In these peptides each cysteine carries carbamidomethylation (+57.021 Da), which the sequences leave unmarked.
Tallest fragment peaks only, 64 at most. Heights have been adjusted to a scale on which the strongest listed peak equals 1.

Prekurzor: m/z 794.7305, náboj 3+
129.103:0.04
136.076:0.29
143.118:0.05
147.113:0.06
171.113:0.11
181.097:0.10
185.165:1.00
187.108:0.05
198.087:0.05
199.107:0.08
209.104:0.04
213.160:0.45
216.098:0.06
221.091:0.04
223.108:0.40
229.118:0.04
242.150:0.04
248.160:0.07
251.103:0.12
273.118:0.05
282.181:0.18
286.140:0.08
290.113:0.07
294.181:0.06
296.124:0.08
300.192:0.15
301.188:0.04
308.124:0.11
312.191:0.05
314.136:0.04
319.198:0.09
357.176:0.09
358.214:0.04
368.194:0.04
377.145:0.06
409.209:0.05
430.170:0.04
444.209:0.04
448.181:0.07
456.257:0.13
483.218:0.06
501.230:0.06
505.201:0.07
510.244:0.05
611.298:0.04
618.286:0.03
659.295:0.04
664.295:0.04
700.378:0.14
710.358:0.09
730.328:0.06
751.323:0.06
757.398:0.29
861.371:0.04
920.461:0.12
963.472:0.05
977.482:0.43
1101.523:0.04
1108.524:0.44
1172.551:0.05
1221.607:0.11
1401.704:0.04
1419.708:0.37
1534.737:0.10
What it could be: {"IVSYGSAGLDPTIMGYGPFHATK": "very strong"}
PTMs: none
Monoisotopic mass: 2381.1726 Da
Mass error: -1.2 ppm
Measured neutral mass: 2381.170 Da
Fragment matches:
129.103:0.04 [y1-H2O]
136.076:0.29 [imm. Y]
143.118:0.05 [internal GL-CO]
147.113:0.06 [y1]
171.113:0.11 [internal GL]
181.097:0.10 [internal PT-H2O]
185.165:1.00 [a2]
187.108:0.05 [internal VS]
198.087:0.05 [internal GSA-H2O]
199.107:0.08 [internal PT]
209.104:0.04 [internal HA]
213.160:0.45 [b2]
216.098:0.06 [internal GSA]
221.091:0.04 [internal YG]
223.108:0.40 [internal SY-CO]
229.118:0.04 [internal LD]
242.150:0.04 [internal AGL]
248.160:0.07 [y2]
251.103:0.12 [internal SY]
273.118:0.05 [internal GSAG]
282.181:0.18 [b3-H2O]
286.140:0.08 [internal GLD]
290.113:0.07 [internal SYG-H2O]
294.181:0.06 [internal PTI-H2O]
296.124:0.08 [internal DPT-H2O]
300.192:0.15 [b3]
301.188:0.04 [y3-H2O]
308.124:0.11 [internal SYG]
312.191:0.05 [internal PTI]
314.136:0.04 [internal DPT]
319.198:0.09 [y3]
357.176:0.09 [internal AGLD]
358.214:0.04 [?]
368.194:0.04 [?]
377.145:0.06 [?]
409.209:0.05 [?]
430.170:0.04 [?]
444.209:0.04 [?]
448.181:0.07 [?]
456.257:0.13 [y4]
483.218:0.06 [?]
501.230:0.06 [?]
505.201:0.07 [?]
510.244:0.05 [?]
611.298:0.04 [?]
618.286:0.03 [?]
659.295:0.04 [?]
664.295:0.04 [?]
700.378:0.14 [y6]
710.358:0.09 [y13 2+]
730.328:0.06 [?]
751.323:0.06 [?]
757.398:0.29 [y7]
861.371:0.04 [?]
920.461:0.12 [y8]
963.472:0.05 [b10]
977.482:0.43 [y9]
1101.523:0.04 [?]
1108.524:0.44 [y10]
1172.551:0.05 [?]
1221.607:0.11 [y11]
1401.704:0.04 [y13-H2O]
1419.708:0.37 [y13]
1534.737:0.10 [y14]

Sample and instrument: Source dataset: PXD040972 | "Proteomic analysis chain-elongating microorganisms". Experimental condition: organism: Clostridium kluyveri-dominated enrichment culture; material: cell pellet; medium: mineral medium. Proteins were proteolysed with trypsin. MS/MS on Q Exactive, fragmentation by HCD.